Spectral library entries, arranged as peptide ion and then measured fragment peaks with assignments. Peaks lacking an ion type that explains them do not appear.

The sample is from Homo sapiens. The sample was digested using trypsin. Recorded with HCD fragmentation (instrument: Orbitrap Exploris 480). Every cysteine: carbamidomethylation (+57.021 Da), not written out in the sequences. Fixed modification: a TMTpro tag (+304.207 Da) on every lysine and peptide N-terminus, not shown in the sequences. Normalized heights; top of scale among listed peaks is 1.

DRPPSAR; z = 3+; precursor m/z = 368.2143
175.119 1.000 "y1"
305.214 0.570 "intact tag"
527.294 0.350 "y5"
112.087 0.297 "immonium R-NH3"
158.092 0.267 "y1-NH3"
430.241 0.203 "y4"
342.201 0.157 "y6^2"
420.242 0.086 "b1"
264.150 0.086 "y5^2"
559.316 0.067 "b2-NH3"
246.156 0.066 "y2"
229.130 0.064 "y2-NH3"
How sure: firm

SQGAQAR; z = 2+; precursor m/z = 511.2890
175.119 1.000 "y1"
577.326 0.478 "b3"
158.092 0.400 "y1-NH3"
246.156 0.397 "y2"
648.365 0.342 "b4"
112.087 0.265 "immonium R-NH3"
229.130 0.187 "y2-NH3"
620.370 0.148 "a4"
630.333 0.143 "y6"
776.425 0.139 "b5"
392.247 0.114 "b1"
520.305 0.103 "b2"
502.274 0.100 "y5"
357.188 0.090 "y3-NH3"
305.215 0.068 "intact tag"
How sure: firm